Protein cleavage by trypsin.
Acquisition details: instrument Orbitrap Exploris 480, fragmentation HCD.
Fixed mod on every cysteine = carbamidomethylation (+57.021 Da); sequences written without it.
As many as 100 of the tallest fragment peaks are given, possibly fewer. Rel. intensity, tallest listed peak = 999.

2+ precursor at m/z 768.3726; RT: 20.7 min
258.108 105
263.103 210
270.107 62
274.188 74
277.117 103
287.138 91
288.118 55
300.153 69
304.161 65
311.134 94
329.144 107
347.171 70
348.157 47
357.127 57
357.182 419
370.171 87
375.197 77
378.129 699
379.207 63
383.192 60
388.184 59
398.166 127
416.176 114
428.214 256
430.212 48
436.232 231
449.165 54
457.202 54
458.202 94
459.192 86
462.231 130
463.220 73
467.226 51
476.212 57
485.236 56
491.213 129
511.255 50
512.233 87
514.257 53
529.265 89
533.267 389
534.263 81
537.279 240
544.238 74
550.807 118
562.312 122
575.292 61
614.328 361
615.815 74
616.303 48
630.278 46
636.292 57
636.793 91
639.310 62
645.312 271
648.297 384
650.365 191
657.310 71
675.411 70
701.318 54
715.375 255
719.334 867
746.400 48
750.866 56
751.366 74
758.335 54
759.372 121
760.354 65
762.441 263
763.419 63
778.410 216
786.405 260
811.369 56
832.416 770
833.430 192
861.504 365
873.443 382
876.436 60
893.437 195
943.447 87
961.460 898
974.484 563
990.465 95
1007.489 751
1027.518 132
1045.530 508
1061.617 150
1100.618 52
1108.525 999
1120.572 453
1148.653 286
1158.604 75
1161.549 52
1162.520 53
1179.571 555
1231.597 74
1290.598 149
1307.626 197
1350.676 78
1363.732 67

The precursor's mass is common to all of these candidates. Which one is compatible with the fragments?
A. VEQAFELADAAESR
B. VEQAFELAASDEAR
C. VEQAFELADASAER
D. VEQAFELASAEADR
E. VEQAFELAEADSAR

The answer is C. Matching b and y ions: 12 for A, 13 for B, 15 for C, 10 for D and 11 for E.

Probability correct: 0.99
Peaks accounted for: 258.108: internal ADA; 270.107: internal SAE-H2O; 287.138: y(2)-NH3; 288.118: internal SAE; 300.153: internal LAD; 304.161: y(2); 311.134: internal EQA-H2O; 329.144: internal EQA; 347.171: internal QAF; 348.157: internal AFE; 357.182: b(3); 375.197: y(3); 428.214: b(4); 462.231: y(4); 476.212: internal EQAF; 533.267: y(5); 575.292: b(5); 630.278: y(6)-H2O; 645.312: y(12)-H2O++; 648.297: y(6); 701.318: y(7)-H2O; 719.334: y(7); 759.372: precursor-H2O++; 832.416: y(8); 943.447: y(9)-H2O; 961.460: y(9); 1108.525: y(10); 1161.549: b(11); 1162.520: y(11)-NH3; 1179.571: y(11); 1290.598: y(12)-NH3; 1307.626: y(12)